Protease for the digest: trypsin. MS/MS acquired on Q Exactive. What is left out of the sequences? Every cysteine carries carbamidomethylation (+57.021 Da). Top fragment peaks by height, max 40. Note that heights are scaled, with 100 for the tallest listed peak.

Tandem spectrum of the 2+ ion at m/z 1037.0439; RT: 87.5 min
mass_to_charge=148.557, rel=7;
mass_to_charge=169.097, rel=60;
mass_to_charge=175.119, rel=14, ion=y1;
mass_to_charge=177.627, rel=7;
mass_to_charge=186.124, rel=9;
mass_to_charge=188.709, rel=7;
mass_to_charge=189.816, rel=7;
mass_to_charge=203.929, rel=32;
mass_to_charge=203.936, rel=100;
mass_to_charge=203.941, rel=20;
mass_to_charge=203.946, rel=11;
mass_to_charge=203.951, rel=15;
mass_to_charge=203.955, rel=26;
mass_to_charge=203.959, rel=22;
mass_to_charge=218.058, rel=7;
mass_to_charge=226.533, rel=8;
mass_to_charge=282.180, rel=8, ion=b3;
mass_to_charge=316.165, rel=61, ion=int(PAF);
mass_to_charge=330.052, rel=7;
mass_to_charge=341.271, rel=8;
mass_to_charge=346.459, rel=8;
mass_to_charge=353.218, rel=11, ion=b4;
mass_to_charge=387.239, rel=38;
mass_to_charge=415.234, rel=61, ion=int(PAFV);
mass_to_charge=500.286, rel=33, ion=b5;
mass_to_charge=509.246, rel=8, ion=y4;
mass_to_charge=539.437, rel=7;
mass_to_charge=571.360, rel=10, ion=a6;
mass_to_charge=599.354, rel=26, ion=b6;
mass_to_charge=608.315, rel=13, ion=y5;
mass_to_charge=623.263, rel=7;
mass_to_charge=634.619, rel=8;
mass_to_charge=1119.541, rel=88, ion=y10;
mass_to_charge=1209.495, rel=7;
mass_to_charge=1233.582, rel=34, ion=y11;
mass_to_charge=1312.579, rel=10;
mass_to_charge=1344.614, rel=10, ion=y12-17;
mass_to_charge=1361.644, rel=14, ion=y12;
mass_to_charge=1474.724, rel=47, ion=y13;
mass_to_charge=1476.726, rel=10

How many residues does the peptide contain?
19 residues.

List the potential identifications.
1. ALPAFVIQNPGLEDVGNYR: 98%

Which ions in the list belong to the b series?
b3, b4, b5 and b6.

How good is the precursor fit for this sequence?
The calculated m/z is 1037.0418, so the error is +2.0 ppm.

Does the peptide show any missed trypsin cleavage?
No missed sites.

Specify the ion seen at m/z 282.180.
m/z 282.180, ion b3, the first 3 residues (ALP), charge 1+.